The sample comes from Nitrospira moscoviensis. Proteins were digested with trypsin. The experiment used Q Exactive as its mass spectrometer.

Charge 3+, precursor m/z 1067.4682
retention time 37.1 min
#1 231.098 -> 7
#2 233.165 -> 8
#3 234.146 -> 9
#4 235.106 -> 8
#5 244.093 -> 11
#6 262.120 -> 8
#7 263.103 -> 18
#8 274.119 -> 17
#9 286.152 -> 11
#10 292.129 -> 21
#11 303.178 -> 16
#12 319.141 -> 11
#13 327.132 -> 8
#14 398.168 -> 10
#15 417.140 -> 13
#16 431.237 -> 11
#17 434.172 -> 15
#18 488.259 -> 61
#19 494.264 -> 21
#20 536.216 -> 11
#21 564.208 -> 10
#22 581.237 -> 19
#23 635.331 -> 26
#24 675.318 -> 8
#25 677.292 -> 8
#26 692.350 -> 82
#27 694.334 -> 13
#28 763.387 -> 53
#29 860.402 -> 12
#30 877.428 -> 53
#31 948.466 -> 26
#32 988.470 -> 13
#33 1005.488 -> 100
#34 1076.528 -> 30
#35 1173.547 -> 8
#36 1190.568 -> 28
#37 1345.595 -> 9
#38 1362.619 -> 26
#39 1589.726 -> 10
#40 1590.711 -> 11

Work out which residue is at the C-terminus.
It is arginine (R).

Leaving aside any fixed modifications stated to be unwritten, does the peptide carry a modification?
Yes; oxidation on M16.

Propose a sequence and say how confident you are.
GNFDFINETAYQFGSM[Oxidation]GDNAGANAGFGQQR, 0.99

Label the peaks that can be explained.
231.098: int(ET), 235.106: int(AY), 244.093: int(NE), 262.120: int(NF), 263.103: int(FD), 286.152: y2-NH3, 292.129: int(YQ), 303.178: y2, 319.141: b3, 417.140: b4-NH3, 431.237: y3, 434.172: b4, 488.259: y4, 564.208: b5-NH3, 581.237: b5, 635.331: y5, 675.318: y6-NH3, 677.292: b6-NH3, 692.350: y6, 763.387: y7, 860.402: y8-NH3, 877.428: y8, 948.466: y9, 988.470: y10-NH3, 1005.488: y10, 1076.528: y11, 1173.547: y12-NH3, 1190.568: y12, 1345.595: y14-NH3, 1362.619: y14

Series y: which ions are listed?
y2, y3, y4, y5, y6, y7, y8, y9, y10, y11, y12 and y14.

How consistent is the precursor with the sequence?
The theoretical value, m/z 1067.4636, yields a relative error of +4.3 ppm.

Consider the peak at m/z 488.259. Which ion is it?
m/z 488.259: y4, the last 4 residues (GQQR), charge 1+.

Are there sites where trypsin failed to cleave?
None.